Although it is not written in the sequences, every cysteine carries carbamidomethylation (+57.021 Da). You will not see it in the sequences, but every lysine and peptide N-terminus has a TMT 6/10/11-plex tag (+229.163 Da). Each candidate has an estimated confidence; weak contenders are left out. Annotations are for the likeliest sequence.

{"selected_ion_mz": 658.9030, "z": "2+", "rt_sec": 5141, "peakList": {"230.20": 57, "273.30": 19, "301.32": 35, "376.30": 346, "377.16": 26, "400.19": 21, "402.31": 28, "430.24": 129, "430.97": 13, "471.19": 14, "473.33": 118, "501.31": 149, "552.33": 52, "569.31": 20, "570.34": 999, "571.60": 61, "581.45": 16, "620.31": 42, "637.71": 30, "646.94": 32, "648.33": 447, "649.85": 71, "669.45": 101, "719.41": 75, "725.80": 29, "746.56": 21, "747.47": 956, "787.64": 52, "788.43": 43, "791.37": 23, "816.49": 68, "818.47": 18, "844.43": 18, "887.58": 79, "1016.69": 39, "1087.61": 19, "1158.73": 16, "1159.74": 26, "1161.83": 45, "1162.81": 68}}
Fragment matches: a1 273.30, b1 301.32, y1 376.30, y1 isotope 377.16, a2 402.31, b2 430.24, y2 or a3 473.33, b3 501.31, y3-H2O 552.33, y3 570.34, a4 620.31, b4 648.33, p-H2O++ 649.85, y4 669.45, a5 719.41, b5 747.47, b6 844.43, y6 887.58, y7 1016.69
Possible sequences:
#1 AEAFVPPK (almost certain)
Modifications: only the fixed ones
Calculated monoisotopic mass: 1315.7906 Da
Mass error: +0.7 ppm
Bonds covered: 7 of 7
Source protein: KRR1 small subunit processome component (PAPYR_3684, A0ABQ8UPA3)
Taxon: Paratrimastix pyriformis
Order taken from the database: none

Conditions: In terms of species, the sample is from Paratrimastix pyriformis. Conditions of this sample: material: cells; tmt channels: differential centrifugation subcellular fractions (LOPIT). Protease for the digest: trypsin. Data were collected with CID fragmentation on Orbitrap Fusion. Expect fragment mass errors of up to 0.5 m/z.